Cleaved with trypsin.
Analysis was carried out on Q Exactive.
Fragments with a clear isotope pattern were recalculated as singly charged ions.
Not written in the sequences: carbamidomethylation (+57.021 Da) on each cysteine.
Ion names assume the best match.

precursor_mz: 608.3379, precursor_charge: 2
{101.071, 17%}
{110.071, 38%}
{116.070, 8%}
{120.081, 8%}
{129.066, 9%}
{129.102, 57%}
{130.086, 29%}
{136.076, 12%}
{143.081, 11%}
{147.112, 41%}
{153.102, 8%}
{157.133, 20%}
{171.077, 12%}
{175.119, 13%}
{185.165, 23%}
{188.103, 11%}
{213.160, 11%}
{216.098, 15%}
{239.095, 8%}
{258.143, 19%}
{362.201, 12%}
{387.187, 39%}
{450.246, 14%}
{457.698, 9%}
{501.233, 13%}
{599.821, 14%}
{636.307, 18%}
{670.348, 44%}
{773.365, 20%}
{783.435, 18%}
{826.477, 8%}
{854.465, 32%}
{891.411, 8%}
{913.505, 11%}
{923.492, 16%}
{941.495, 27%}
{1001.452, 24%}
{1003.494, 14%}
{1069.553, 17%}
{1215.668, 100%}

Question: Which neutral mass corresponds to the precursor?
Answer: M = (m/z − 1.00728) × 2 = 1214.661 Da.

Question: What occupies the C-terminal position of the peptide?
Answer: K, that is, lysine.

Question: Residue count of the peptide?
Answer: 11 amino acid residues.

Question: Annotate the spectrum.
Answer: y1 +K = 147.112 | y3 +SQ = 362.201 | b6 = 670.348 | b7 +L = 783.435 | b8 +A = 854.465 | b9 +S = 941.495 | b10 +Q = 1069.553 | y1-18 = 129.102 | y1-17 = 130.086 | y2-17 = 258.143 | b9-18 = 923.492 | a2 = 157.133 | a8 = 826.477 | a9 = 913.505 | precursor-17^2+ = 599.821 | precursor = 1215.668 | internal DLAS = 387.187 | imm. Q = 101.071

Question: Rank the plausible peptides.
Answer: AIVRDDLASQK
Chance of being right: 99%
Other contenders: -

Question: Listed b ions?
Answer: b6, b7, b8, b9 and b10.

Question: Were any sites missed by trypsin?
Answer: 1 left uncut: after R4.

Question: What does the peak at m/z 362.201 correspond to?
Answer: Peak at m/z 362.201, assigned y3: the last 3 residues (SQK), charge 1+.